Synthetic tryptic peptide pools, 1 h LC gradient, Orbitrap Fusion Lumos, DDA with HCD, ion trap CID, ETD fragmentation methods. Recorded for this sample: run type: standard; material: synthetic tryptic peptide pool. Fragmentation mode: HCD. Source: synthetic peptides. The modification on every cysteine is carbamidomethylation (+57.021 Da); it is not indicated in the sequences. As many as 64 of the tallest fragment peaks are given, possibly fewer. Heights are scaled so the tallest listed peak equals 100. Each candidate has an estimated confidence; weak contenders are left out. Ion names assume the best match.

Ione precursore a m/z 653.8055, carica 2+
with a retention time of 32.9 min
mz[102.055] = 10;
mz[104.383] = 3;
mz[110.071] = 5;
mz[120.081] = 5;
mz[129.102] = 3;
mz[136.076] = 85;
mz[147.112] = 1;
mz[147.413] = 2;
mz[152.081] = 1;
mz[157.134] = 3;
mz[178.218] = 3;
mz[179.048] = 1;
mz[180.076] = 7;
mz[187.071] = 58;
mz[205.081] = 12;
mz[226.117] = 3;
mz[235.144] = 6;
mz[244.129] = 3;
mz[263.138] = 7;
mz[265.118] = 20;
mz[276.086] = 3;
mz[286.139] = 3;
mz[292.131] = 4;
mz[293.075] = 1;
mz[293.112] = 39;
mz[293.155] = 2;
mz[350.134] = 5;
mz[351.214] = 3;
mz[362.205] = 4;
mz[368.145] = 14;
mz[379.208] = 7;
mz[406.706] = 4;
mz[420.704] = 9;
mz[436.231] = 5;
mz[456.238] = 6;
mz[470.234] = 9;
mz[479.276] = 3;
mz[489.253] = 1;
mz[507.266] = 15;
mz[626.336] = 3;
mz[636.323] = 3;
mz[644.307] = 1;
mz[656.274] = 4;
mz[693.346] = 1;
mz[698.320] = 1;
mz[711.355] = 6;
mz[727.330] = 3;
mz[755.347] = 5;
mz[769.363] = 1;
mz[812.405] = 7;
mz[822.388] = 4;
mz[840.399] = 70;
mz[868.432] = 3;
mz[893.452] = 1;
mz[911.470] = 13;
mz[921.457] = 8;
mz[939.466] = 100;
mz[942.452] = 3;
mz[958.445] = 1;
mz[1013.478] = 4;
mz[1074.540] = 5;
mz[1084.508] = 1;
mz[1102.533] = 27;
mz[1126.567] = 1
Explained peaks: 102.055 = immonium E; 110.071 = immonium H; 120.081 = immonium F; 136.076 = immonium Y; 157.134 = a2; 187.071 = y2-H2O; 205.081 = y2; 235.144 = int. VY-CO; 263.138 = int. VY; 265.118 = int. YE-CO; 286.139 = int. GEV; 293.112 = int. YE; 350.134 = y3-H2O; 351.214 = a4; 368.145 = y3; 379.208 = b4; 420.704 = b9 2+; 436.231 = b5; 470.234 = b10 2+; 479.276 = a6; 489.253 = b6-H2O; 507.266 = b6; 636.323 = b7-H2O; 693.346 = b8-H2O; 711.355 = b8; 812.405 = a9; 822.388 = b9-H2O; 840.399 = b9; 911.470 = a10; 921.457 = b10-H2O; 939.466 = b10; 1074.540 = a11; 1102.533 = b11
Best candidate: ALGHGAFGEVYEG (near certain, 99%)
Modified residues: none; Elemental formula: C59H83N15O19; Calculated mass: 1305.5990 Da; Mass error: -1.9 ppm; Order not shown by the fragments: A1-H4, F7-G8, E12-G13